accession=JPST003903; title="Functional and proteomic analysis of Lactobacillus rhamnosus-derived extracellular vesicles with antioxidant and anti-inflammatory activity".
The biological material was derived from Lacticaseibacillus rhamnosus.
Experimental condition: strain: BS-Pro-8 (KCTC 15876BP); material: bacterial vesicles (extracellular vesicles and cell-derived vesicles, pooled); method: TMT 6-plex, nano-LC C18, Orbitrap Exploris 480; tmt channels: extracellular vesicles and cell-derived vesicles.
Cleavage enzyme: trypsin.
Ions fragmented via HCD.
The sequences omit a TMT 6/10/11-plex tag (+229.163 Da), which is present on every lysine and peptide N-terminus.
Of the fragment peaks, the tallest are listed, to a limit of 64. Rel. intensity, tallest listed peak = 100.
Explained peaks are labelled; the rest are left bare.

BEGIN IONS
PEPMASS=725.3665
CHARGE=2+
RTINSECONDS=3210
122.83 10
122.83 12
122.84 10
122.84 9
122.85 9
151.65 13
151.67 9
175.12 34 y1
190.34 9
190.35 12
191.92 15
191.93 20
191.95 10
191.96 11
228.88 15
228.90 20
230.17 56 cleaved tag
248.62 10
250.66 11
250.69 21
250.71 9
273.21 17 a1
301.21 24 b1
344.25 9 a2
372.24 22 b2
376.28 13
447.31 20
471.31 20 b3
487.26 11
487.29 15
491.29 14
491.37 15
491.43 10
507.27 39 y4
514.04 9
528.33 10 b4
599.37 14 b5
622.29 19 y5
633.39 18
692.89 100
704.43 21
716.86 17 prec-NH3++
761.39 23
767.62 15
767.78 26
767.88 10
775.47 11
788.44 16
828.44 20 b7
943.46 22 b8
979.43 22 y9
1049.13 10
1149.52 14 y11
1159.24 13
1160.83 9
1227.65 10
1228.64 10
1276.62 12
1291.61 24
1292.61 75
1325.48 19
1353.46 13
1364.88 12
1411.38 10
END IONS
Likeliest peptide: AAVGANDDNAFR
Confidence in the match: confident, 99%
Modifications: only the fixed ones; Chemical formula: C58[13C]4H97N18[15N]O21; Calculated mass: 1448.7211 Da; Error: -1.8 ppm; Share of listed intensity explained: 31%; Bond coverage: 8 of 11; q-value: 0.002; Protein: Galactokinase (galK, Q29ZI9); Taxon: Lacticaseibacillus rhamnosus; Observed mass: 1448.718 Da; Termini: one end was not made by the enzyme